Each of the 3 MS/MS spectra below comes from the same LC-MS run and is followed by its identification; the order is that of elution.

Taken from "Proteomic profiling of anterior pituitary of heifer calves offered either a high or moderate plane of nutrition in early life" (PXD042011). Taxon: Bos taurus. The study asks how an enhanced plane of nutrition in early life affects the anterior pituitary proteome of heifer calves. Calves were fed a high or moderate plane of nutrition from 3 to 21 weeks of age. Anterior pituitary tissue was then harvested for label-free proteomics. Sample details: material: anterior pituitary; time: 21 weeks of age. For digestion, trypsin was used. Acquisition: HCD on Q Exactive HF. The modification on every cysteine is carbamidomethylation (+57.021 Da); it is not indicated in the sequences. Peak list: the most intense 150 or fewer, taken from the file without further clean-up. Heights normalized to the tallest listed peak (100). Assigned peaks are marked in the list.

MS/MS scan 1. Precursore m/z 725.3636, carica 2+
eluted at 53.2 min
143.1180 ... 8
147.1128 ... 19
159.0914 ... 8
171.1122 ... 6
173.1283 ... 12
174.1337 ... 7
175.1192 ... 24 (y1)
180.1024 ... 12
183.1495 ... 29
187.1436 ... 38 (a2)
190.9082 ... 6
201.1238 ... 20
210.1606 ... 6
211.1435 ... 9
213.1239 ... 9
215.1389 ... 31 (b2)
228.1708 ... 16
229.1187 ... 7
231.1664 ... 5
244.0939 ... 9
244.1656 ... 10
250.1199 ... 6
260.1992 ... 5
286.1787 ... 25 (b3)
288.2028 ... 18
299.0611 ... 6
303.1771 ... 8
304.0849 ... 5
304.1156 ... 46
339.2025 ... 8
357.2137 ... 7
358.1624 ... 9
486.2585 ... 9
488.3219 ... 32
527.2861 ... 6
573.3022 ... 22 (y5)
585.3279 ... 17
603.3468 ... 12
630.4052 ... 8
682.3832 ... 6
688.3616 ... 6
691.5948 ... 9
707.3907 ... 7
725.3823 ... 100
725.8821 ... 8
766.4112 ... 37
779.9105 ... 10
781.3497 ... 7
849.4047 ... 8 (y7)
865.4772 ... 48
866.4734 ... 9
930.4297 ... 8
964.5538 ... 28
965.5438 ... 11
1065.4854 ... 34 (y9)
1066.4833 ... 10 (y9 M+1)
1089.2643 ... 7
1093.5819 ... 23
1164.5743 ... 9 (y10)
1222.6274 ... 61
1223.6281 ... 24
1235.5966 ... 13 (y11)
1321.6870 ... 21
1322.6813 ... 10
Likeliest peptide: TIAVTDFEPTEAR, 0.99
Looks chimeric with: KVEEVVYDLSIR [z=2] - b2 228.1708, y2 288.2028, b3 357.2137, b4 486.2585, y4 488.3219, b5 585.3279, y5 603.3468, y6 766.4112, y7 865.4772, y8 964.5538, y10 1222.6274

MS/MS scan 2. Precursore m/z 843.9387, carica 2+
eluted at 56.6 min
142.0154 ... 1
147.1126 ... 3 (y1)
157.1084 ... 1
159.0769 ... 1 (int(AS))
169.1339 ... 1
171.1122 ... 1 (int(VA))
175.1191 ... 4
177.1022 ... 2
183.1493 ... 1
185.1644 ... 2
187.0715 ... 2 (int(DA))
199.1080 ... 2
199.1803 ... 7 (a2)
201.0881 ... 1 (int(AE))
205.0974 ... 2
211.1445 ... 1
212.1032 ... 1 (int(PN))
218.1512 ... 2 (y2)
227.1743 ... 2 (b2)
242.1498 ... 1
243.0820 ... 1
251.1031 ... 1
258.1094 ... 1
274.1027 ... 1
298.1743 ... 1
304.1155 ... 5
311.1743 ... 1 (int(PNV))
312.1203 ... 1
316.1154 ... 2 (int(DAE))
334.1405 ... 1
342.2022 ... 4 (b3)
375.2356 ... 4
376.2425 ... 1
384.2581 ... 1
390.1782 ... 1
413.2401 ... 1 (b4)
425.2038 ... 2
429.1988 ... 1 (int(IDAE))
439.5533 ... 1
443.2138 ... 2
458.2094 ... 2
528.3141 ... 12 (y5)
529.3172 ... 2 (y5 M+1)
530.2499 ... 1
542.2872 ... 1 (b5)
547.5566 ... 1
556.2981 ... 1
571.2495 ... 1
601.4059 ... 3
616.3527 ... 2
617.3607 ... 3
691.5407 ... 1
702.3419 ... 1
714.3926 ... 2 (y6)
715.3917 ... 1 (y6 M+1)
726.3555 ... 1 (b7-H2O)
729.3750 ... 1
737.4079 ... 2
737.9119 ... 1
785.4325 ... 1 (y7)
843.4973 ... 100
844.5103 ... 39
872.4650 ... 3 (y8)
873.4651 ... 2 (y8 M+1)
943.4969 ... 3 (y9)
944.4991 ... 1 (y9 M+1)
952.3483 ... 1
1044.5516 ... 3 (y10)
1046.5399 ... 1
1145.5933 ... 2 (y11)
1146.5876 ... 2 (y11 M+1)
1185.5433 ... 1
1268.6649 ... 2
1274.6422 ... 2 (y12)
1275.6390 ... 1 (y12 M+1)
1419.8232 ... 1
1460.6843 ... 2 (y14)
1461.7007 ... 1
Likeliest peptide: LIDAETTASAWPNVAK, 0.99

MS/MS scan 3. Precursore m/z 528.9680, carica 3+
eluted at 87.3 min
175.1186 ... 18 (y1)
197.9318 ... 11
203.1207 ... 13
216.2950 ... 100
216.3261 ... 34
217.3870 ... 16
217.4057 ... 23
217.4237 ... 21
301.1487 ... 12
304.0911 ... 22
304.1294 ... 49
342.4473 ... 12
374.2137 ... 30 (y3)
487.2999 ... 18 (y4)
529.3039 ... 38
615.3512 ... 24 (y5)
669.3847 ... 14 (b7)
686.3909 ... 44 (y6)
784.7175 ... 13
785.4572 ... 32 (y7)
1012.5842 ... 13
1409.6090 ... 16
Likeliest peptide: QSVAAVLMVAQLAQR, 0.99